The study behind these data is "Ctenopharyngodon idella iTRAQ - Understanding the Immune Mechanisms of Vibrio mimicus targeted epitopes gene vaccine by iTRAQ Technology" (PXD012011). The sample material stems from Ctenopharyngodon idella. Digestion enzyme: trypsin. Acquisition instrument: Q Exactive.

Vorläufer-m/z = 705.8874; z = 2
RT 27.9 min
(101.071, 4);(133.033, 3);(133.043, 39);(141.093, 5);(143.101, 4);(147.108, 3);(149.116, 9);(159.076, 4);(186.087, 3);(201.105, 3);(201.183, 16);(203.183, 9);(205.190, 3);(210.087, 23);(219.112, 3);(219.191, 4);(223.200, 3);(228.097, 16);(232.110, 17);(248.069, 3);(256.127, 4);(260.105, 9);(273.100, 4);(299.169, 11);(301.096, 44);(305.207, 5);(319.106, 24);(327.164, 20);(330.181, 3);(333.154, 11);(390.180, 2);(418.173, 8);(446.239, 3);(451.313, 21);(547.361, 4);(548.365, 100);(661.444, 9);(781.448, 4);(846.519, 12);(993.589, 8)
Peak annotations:
y1 +K[+304.2054] 451.313
y2 +P 548.365
y3 +L 661.444
y5 +GQ 846.519
y6 +F 993.589
b2 +AS 159.076
b3 +C[+57.0215] 319.106
b4 +V 418.173
b3-H2O 301.096
internal-GQ 186.087
internal-C[+57.0215]V-CO 232.110
internal-SC[+57.0215] 248.069
internal-C[+57.0215]V 260.105
internal-GQL 299.169
internal-FGQ 333.154
immonium Q 101.071
immonium C(cam) 133.043
tag ion 305.207
Shortlist: {"ASC[+57.0215]VFGQLPK[+304.2054]": "99%"}
Mods: carbamidomethylation on C3 and an iTRAQ 8-plex tag on K10 | Elemental formula: C56[13C]7H103N16[15N]O17S | Theoretical neutral mass: 1409.7644 Da | Precursor mass error: -2.9 ppm | Explained intensity: 69% | Taxon: Ctenopharyngodon idella | Precursor neutral mass: 1409.760 Da | Order not fixed by the main ion series: A1-S2, G6-Q7